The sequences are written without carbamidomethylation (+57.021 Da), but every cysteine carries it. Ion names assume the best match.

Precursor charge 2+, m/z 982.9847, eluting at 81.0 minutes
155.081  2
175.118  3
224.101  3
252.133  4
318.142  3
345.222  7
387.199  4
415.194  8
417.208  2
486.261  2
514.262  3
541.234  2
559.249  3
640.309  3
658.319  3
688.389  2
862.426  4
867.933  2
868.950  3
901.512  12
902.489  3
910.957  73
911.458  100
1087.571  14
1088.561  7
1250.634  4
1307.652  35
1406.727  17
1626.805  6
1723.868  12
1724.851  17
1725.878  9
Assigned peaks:
internal-PG	155.081
y(1)	175.118
b(3)-18	224.101
internal-PPG	252.133
internal-PGY	318.142
y(3)	345.222
internal-PPGY	415.194
internal-PPGYV	514.262
b(6)-18	541.234
b(6)	559.249
b(7)-18	640.309
b(7)	658.319
y(6)	688.389
y(17)^2	862.426
y(9)	901.512
y(18)^2	910.957
y(18)^2 13C	911.458
y(11)	1087.571
y(12)	1250.634
y(13)	1307.652
y(14)	1406.727
y(16)	1626.805
y(17)	1723.868
Best candidate: GSPPGYVGYGEGGVLTEAVR
Conf.: 0.99
PTMs: none
Elemental formula: C87H133N23O29
Error: -4.6 ppm
Explained intensity: 87%
Bonds covered: 11 of 19
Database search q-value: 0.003
Peptide ends: one end was not made by the enzyme
Stretches of unproven order: G1-S2, G5-Y6, G10-E11, G12-V14, L15-E17, A18-V19

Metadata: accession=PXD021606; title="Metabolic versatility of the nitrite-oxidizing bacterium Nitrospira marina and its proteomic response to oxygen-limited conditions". The material is from Nitrospira marina Nb-295. Sample details: strain: Nb-295; material: cells. The sample was digested using trypsin. The instrument used was Q Exactive.